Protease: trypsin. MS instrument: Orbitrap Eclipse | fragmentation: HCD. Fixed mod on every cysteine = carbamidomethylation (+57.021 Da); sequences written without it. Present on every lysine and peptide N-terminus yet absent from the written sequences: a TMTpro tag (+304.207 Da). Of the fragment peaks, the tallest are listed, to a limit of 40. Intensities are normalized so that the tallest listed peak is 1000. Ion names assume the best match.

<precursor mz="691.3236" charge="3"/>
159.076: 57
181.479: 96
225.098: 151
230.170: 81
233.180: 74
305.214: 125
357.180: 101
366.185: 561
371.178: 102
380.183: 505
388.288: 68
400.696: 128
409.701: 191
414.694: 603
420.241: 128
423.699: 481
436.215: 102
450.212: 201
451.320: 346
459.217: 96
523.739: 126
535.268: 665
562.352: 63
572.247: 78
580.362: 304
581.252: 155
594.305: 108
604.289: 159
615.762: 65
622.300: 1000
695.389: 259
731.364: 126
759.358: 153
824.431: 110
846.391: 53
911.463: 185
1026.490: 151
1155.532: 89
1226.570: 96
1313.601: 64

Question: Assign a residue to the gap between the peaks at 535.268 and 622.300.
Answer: With a residue mass of 87.032, serine (S) matches the gap of 87.032.

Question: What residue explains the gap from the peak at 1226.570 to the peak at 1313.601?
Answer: They sit 87.031 apart, and that matches serine (S) (residue mass 87.032).

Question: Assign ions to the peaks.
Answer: 159.076 (internal SA); 225.098 (internal SH); 305.214 (whole tag); 371.178 (b4-H2O²⁺); 380.183 (b4²⁺); 414.694 (b5-H2O²⁺); 420.241 (b1); 423.699 (b5²⁺); 450.212 (b6-H2O²⁺); 451.320 (y1); 459.217 (b6²⁺); 523.739 (b7²⁺); 535.268 (b2); 562.352 (y2-H2O); 572.247 (b8-H2O²⁺); 580.362 (y2); 581.252 (b8²⁺); 594.305 (a3); 604.289 (b3-H2O); 615.762 (b9-H2O²⁺); 622.300 (b3); 695.389 (y3); 731.364 (a4); 759.358 (b4); 824.431 (y4); 846.391 (b5); 911.463 (y5); 1026.490 (y6); 1155.532 (y7); 1226.570 (y8); 1313.601 (y9)

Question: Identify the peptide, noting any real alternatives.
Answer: DDSHSAEDSEDEK
Confidence: 0.99

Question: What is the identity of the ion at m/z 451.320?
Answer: The ion observed at m/z 451.320 is y1. It represents the last residue (K), charge 1+.

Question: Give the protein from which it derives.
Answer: Nuclear ubiquitous casein and cyclin-dependent kinase substrate 1 (NUCKS1, Q9H1E3, Homo sapiens), residues 71 to 83; the same sequence is also encoded elsewhere (other genes: 1).

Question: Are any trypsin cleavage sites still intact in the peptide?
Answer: The peptide contains none.